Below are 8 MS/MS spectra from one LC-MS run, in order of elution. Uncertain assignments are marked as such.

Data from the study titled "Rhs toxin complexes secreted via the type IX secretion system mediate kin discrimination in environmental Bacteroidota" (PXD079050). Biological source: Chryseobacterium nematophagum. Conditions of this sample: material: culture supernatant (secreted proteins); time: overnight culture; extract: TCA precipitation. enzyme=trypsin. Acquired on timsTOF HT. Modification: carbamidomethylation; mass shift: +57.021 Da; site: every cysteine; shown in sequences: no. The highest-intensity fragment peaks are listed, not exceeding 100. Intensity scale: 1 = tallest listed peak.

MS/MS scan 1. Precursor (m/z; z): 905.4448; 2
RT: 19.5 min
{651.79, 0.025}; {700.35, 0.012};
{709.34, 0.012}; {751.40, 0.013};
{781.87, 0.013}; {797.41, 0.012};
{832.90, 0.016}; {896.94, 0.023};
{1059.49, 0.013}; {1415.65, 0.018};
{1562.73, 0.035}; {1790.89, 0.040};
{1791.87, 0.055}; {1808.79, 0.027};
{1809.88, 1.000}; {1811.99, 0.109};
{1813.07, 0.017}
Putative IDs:
- SEYKERHENEIFTK, 90%
Calculated monoisotopic mass: 1808.8693 Da; Species: Chryseobacterium nematophagum; Precursor neutral mass: 1808.875 Da; Residues the ladder does not order: S1-E2, Y3-E8, N9-E10, I11-F12, T13-K14
Peak annotations:
y6 751.40
y12^2 797.41
b8 1059.49
b10^2 651.79
b12 1562.73
b12^2 781.87
parent-NH3^2 896.94
parent 1809.88

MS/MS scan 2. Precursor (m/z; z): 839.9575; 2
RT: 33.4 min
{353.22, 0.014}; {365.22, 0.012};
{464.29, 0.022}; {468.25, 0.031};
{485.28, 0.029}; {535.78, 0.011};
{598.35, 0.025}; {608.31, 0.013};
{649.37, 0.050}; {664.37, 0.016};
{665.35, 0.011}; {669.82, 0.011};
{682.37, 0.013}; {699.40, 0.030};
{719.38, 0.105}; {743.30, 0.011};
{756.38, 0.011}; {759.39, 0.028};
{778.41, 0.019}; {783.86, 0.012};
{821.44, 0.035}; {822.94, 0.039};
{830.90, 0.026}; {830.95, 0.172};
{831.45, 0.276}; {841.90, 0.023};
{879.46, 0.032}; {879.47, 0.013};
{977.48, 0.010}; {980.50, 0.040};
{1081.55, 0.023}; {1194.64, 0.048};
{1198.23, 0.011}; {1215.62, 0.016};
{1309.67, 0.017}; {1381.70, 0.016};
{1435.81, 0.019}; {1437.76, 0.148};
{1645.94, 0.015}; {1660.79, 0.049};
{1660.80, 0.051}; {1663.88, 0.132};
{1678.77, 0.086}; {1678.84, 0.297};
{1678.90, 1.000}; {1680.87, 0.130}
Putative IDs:
- QLKDLTTTEGQVFAK, 99%
Calculated monoisotopic mass: 1677.8938 Da; Precursor neutral mass: 1677.900 Da; Residues the ladder does not order: Q1-L2, G10-Q11, F13-K15
Peak annotations:
y3 365.22
y4 464.29
y6 649.37
y7 778.41
y8 879.46
y9 980.50
y10 1081.55
y11 1194.64
y12 1309.67
y13 1437.76
y13^2 719.38
b4 485.28
b5 598.35
b6 699.40
b11 1215.62
b11^2 608.31
b3-NH3 353.22
b4-NH3 468.25
b6-NH3 682.37
b10-NH3^2 535.78
parent-H2O^2 830.95
parent-NH3^2 831.45
parent 1678.90

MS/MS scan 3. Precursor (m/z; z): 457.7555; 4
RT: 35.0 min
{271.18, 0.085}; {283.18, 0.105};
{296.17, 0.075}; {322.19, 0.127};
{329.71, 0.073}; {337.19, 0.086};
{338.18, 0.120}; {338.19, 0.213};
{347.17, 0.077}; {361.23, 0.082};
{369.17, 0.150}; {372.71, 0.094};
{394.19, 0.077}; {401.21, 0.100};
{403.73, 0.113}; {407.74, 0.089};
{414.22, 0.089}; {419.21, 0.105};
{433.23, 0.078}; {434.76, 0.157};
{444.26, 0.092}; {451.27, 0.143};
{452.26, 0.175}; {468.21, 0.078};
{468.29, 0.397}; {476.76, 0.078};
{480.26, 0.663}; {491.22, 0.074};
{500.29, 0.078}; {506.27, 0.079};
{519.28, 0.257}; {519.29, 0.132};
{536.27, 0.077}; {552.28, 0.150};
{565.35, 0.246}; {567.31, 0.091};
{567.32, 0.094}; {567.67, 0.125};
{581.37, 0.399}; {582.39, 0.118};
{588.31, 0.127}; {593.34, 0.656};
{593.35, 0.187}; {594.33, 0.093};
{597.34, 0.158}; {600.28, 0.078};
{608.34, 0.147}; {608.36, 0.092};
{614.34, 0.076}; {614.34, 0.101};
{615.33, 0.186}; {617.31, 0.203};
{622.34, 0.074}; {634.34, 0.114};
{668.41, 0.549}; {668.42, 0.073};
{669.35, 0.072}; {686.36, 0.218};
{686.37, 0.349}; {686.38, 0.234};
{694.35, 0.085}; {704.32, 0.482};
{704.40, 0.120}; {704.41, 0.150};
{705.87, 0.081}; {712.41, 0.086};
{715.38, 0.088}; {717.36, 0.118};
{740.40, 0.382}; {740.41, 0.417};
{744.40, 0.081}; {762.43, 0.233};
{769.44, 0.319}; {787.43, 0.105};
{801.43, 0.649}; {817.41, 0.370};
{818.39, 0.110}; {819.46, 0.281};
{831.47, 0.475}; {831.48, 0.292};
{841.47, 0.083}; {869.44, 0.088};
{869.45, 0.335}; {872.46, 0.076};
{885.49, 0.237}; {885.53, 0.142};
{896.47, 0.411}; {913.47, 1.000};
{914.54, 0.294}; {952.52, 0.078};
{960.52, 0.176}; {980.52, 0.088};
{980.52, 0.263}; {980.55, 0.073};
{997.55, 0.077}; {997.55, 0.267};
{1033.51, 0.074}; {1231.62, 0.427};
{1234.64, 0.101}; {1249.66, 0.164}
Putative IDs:
- KPRPEIFEYSLHLAK, 90%
Calculated monoisotopic mass: 1827.0043 Da; Precursor neutral mass: 1826.993 Da; Residues the ladder does not order: P2-E5, H12-A14
Peak annotations:
y4 468.29
y5 581.37
y6 668.41
y7 831.48
y8 960.52
y14^3 567.31
b5 608.36
b6^2 361.23
b7^2 434.76
b8 997.55
b14^2 841.47
y4-NH3 451.27
y12-NH3^2 715.38
b5-NH3^2 296.17
b6-NH3 704.41
b8-NH3 980.52
b10-H2O^2 615.33
b12-H2O^2 740.40

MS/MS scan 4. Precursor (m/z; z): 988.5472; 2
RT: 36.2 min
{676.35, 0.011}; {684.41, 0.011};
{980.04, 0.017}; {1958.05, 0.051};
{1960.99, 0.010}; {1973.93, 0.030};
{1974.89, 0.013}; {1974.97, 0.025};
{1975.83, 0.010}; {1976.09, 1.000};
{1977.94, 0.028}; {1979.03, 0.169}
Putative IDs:
- ALGYNNNKIVVLSGTEGVK, 60%
- something else, 40%
Precursor neutral mass: 1975.080 Da
Peak annotations:
parent-NH3^2 980.04
parent 1976.09

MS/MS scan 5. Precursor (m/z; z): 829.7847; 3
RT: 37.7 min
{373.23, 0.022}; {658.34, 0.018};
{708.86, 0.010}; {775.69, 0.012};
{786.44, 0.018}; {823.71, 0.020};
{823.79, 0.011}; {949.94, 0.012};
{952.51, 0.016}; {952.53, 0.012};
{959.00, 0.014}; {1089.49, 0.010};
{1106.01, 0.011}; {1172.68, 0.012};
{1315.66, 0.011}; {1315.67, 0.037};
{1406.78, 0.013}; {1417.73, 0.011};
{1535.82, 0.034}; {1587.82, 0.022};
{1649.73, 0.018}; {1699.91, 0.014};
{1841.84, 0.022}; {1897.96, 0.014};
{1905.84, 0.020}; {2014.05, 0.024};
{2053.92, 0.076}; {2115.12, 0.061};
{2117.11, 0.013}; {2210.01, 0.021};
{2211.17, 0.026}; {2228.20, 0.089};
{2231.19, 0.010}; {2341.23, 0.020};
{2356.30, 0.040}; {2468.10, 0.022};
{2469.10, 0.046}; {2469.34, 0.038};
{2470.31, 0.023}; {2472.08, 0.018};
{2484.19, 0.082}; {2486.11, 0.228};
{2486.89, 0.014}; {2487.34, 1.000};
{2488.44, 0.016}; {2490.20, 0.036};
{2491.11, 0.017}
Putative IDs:
- MKITVQSIGLTPHEPLESHIEK, 90%
Calculated monoisotopic mass: 2486.3203 Da; Species: Chryseobacterium nematophagum; Precursor neutral mass: 2486.332 Da; Residues the ladder does not order: V5-S7, I8-L10, P12-H13, P15-E21
Peak annotations:
y8 952.51
y11 1315.66
y11^2 658.34
y12^2 708.86
y15 1699.91
y18 2014.05
y19 2115.12
y20 2228.20
y21 2356.30
b3 373.23
b11 1172.68
b13 1406.78
b14 1535.82
b21 2341.23
y17-NH3 1897.96
y20-NH3 2211.17
parent-H2O^3 823.79
parent 2487.34

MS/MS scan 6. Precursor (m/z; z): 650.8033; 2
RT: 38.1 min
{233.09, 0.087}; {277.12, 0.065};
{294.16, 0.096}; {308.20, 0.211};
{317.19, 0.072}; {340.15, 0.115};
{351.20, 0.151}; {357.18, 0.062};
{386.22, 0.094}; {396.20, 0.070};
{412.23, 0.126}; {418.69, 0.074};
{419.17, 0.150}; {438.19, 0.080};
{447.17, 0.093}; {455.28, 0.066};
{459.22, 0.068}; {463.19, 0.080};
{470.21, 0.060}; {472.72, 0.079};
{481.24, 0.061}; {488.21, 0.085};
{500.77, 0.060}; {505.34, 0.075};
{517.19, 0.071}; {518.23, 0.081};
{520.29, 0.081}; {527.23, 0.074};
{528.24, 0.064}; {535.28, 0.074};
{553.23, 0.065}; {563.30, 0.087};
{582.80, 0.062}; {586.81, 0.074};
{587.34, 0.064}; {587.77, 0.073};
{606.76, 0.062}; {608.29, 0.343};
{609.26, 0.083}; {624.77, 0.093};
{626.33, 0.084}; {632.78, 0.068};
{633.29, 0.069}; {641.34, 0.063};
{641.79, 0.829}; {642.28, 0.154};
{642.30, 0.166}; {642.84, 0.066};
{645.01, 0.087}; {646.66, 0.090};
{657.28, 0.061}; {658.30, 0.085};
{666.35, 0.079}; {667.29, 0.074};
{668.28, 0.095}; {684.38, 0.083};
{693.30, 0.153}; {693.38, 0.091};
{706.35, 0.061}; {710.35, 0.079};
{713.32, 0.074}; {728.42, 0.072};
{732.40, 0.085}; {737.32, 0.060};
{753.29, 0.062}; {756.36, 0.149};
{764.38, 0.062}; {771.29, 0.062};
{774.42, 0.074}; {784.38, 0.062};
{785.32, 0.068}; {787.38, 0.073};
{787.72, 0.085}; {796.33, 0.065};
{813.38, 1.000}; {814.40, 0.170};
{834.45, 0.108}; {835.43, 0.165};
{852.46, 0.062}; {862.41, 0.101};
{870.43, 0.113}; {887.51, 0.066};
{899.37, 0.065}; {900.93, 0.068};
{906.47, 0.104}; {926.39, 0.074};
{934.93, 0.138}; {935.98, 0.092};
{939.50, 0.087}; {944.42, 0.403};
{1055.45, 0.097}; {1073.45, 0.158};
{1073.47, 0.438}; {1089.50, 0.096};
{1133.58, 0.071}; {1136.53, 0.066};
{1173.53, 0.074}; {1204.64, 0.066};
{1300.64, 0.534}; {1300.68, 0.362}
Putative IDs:
- QVEMGFEEGFK, 99%
Calculated monoisotopic mass: 1299.5805 Da; Precursor neutral mass: 1299.592 Da; Residues the ladder does not order: Q1-V2, F6-E8, G9-K11
Peak annotations:
y3 351.20
y6 756.36
y7 813.38
y8 944.42
y8^2 472.72
y9 1073.47
b3 357.18
b4 488.21
y8-H2O 926.39
y9-H2O 1055.45
y9-H2O^2 528.24
b3-NH3 340.15
b4-H2O 470.21
b5-H2O 527.23
parent-H2O^2 641.79
parent-NH3^2 642.28

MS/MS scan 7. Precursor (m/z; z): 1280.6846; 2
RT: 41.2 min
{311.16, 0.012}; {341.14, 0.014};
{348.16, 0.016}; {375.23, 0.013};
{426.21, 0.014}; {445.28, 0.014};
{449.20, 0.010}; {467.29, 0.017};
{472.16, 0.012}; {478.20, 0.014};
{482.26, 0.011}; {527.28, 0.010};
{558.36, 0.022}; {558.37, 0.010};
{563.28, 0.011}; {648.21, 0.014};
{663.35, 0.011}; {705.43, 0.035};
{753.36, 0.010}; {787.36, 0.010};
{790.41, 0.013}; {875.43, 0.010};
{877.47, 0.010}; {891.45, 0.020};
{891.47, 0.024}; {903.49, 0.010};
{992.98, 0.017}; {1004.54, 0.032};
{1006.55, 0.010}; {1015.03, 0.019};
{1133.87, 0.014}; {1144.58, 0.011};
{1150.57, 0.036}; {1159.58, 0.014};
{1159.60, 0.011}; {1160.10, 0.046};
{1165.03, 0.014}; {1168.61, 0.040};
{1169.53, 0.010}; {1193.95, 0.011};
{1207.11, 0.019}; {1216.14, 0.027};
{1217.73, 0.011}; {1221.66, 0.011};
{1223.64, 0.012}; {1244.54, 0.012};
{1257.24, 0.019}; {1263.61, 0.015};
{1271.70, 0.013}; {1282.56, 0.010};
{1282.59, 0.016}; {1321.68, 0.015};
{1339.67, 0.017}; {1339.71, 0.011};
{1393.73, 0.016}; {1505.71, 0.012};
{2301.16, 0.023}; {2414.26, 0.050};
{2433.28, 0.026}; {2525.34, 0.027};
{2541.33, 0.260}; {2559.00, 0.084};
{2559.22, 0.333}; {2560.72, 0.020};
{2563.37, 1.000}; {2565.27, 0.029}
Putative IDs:
- LKEYQGTALYATGDTDKFLANLK, 90%
Calculated monoisotopic mass: 2559.3221 Da; Species: Chryseobacterium nematophagum; Precursor neutral mass: 2559.355 Da; Residues the ladder does not order: L1-K2, E3-A8, A11-T12, G13-K17, A20-N21
Peak annotations:
y4 445.28
y5 558.36
y6 705.43
y11 1221.66
y13 1393.73
y21^2 1160.10
b8 891.47
b9 1004.54
b12 1339.71
b21 2301.16
b22 2414.26
b10-NH3 1150.57
b12-H2O 1321.68
b18-H2O^2 992.98

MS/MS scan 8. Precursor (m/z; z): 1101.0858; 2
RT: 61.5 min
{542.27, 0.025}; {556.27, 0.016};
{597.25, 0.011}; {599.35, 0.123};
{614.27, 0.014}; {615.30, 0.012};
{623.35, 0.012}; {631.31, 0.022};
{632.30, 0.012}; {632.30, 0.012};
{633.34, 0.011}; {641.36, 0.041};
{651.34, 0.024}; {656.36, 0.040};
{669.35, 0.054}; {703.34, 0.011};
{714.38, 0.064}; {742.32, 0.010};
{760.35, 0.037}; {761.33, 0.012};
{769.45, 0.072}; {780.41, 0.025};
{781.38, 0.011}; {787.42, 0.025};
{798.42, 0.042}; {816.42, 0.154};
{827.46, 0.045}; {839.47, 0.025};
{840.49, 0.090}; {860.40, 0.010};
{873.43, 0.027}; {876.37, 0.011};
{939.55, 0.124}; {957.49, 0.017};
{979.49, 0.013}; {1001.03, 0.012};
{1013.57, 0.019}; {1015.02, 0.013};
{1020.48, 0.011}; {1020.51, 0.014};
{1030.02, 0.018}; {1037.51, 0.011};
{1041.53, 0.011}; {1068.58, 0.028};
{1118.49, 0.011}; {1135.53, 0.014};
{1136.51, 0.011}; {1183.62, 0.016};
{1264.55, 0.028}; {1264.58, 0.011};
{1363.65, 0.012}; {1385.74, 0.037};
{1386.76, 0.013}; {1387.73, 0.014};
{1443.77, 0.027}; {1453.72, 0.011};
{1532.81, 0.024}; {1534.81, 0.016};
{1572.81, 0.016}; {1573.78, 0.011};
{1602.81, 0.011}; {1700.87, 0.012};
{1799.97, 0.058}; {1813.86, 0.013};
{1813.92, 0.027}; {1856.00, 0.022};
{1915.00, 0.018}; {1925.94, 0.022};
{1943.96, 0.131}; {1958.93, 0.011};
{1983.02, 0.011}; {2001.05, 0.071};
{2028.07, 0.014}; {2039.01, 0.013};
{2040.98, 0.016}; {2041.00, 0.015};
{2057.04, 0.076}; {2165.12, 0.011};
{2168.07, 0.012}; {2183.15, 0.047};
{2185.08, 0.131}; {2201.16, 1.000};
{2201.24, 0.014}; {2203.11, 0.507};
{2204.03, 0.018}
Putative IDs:
- LSSGGPGLFPQFSVLDPEVVR, 99%
Calculated monoisotopic mass: 2200.1528 Da; Precursor neutral mass: 2200.157 Da; Residues the ladder does not order: L1-S2, S3-G5, P6-G7, P10-Q11, S13-V14, P17-R21
Peak annotations:
y5 599.35
y6 714.38
y7 827.46
y9 1013.57
y12 1385.74
y13 1532.81
y16 1799.97
y19 2001.05
y19^2 1001.03
b7 556.27
b8 669.35
b9 816.42
b11 1041.53
b16 1602.81
y19-H2O 1983.02
b8-H2O 651.34
b9-H2O 798.42
a8 641.36
parent 2201.16